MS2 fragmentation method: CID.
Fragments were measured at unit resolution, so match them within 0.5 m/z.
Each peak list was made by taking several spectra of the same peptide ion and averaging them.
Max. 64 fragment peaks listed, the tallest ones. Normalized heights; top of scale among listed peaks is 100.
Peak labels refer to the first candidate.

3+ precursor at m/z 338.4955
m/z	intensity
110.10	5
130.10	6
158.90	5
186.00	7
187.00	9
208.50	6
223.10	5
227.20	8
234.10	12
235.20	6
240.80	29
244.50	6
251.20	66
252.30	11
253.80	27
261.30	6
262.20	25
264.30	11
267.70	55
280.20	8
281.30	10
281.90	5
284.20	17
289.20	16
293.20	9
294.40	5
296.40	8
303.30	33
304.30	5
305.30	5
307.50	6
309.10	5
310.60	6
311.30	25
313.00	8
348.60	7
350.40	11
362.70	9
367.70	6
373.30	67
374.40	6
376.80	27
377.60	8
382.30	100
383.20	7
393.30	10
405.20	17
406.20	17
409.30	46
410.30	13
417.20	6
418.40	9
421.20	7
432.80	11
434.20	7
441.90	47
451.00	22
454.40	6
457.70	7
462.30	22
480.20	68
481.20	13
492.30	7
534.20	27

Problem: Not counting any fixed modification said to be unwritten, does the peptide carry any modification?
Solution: Yes, the following: oxidation on M7.

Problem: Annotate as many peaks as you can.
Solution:
110.10 immonium H
130.10 y1-NH3
240.80 y4^2
251.20 b2
262.20 y2
267.70 b5^2
303.30 b6^2
376.80 b7^2
382.30 y7^2
405.20 b4
409.30 y3
410.30 y3 isotope
434.20 b8^2
451.00 y8^2
480.20 y4
481.20 y4 isotope
534.20 b5

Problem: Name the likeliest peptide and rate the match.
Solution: IHPGEAM[Oxidation]DK
Probability correct: 0.99